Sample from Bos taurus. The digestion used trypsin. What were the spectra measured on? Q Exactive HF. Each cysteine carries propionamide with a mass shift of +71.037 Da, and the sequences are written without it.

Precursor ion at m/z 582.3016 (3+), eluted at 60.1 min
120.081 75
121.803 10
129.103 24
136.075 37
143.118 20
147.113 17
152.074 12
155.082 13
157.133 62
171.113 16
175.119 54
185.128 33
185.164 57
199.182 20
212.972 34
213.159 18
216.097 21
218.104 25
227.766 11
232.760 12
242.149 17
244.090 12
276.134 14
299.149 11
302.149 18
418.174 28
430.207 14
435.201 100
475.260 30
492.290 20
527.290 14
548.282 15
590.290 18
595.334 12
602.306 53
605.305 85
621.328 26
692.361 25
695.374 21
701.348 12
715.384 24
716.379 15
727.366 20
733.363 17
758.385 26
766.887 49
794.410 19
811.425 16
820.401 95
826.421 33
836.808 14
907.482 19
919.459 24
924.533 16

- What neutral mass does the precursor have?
  Applying (m/z − 1.00728) × 3 yields 1743.883 Da.

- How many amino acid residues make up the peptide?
  Its length is 16 residues.

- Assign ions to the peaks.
  y1+ +R 175.119
y3+ +P(+15.99)M(+15.99) 435.201
y3++ 218.104
y4+ +I 548.282
y5+ +G 605.305
y6+ +Q 733.363
y7+ +S 820.401
y8+ +V 919.459
b2+ +AI 185.128
b3+ +G 242.149
b7+ 727.366
b8+ +V 826.421
y3-NH3+ 418.174
b9-H2O+ 907.482
a2+ 157.133
internal IG-CO 143.118
internal IG 171.113
internal SQ 216.097
internal DQ 244.090

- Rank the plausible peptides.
  AIGLEDQVVSQGIP(+15.99)M(+15.99)R
Reliability: 0.90
Not ruled out: n/a